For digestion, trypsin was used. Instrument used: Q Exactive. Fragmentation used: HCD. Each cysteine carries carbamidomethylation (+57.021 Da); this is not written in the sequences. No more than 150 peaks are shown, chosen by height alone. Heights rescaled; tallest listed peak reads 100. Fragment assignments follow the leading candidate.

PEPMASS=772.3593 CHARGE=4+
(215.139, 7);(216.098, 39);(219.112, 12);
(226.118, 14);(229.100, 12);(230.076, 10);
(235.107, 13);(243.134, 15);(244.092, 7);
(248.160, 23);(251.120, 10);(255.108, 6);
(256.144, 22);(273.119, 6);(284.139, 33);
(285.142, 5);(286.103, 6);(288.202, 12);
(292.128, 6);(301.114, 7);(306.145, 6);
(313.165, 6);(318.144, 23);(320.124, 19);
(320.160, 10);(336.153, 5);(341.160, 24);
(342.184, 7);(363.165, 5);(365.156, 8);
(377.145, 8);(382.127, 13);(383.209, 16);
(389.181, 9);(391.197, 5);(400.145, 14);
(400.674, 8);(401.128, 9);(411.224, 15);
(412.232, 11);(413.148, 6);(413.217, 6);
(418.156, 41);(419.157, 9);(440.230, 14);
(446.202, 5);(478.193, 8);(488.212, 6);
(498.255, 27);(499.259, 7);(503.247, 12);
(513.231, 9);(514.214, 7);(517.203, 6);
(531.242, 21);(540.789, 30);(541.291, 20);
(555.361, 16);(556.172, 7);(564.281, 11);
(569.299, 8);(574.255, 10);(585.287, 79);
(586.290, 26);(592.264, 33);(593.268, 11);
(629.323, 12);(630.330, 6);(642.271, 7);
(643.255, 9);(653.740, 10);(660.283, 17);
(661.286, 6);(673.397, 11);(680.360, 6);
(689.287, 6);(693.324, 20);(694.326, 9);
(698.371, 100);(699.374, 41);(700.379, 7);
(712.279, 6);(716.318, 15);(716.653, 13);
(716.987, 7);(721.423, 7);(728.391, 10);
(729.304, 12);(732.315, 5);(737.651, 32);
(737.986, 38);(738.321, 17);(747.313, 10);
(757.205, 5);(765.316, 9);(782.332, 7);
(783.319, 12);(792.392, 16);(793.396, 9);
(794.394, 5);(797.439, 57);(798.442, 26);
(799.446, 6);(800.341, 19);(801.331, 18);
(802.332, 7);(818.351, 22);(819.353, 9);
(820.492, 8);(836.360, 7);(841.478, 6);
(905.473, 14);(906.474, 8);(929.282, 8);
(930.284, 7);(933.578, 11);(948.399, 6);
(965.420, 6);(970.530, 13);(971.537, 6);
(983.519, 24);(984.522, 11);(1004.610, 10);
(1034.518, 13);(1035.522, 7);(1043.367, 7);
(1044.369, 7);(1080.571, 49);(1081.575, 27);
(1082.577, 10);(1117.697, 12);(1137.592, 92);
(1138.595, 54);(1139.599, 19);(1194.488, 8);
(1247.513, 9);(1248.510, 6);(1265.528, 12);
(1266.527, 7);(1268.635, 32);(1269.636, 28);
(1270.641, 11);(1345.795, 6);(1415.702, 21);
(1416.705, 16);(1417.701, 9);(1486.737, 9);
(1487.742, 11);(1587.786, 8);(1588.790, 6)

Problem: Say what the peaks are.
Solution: 698.37 is y6, 1137.59 is y10, 585.29 is y5, 797.44 is y7, 1138.60 is y10 isotope, 1080.57 is y9, 418.16 is b4, 699.37 is y6 isotope, 216.10 is b2, 284.14 is y5-H2O++, 1268.64 is y11, 540.79 is y9++, 1269.64 is y11 isotope, 498.26 is y4, 1081.58 is y9 isotope, 798.44 is y7 isotope, 586.29 is y5 isotope, 983.52 is y8, 341.16 is internal GPW, 248.16 is y2, 318.14 is internal YAT-H2O, 818.35 is b8, 1415.70 is y12, 531.24 is b5, 541.29 is y9++ isotope, 320.12 is internal FGD, 1139.60 is y10 2nd isotope, 800.34 is b8-H2O, 801.33 is b8-NH3, 660.28 is b6, 1416.71 is y12 isotope, 383.21 is internal PWV, 411.22 is y3, 243.13 is internal IE, 440.23 is internal GPWV, 400.15 is b4-H2O, 235.11 is internal AY, 219.11 is internal AF, 729.30 is b7-H2O, 1265.53 is b13, 503.25 is a5, 1270.64 is y11 2nd isotope, 984.52 is y8 isotope, 1487.74 is y13 isotope, 320.16 is internal TAF, 1082.58 is y9 2nd isotope, 747.31 is b7, 230.08 is internal GDG, 643.26 is b6-NH3, 401.13 is b4-NH3, 513.23 is b5-H2O, 1417.70 is y12 2nd isotope, 1247.51 is b13-H2O, 1486.74 is y13, 819.35 is b8 isotope, 419.16 is b4 isotope, 1587.79 is y14, 569.30 is y10++, 377.15 is internal FGDG, 1194.49 is b12, 215.14 is internal IE-CO, 499.26 is y4 isotope, 244.09 is internal DGA, 514.21 is b5-NH3, 642.27 is b6-H2O, 802.33 is b8-NH3 isotope, 301.11 is internal GDGA, 1266.53 is b13 isotope, 700.38 is y6 2nd isotope, 799.45 is y7 2nd isotope, 292.13 is internal GAY, 1248.51 is b13-H2O isotope, 965.42 is b9, 1588.79 is y14 isotope, 661.29 is b6 isotope, 680.36 is y6-H2O, 948.40 is b9-NH3, 306.15 is internal SAF, 286.10 is b3-NH3, 363.17 is internal SAFG, 391.20 is internal ATAF, 336.15 is internal YAT

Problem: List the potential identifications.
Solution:
#1 NTSDIESAFGDGAYATAFMGPWVISSYTK (confidence 0.99)

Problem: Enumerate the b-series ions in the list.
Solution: b2, b4, b5, b6, b7, b8, b9, b12 and b13.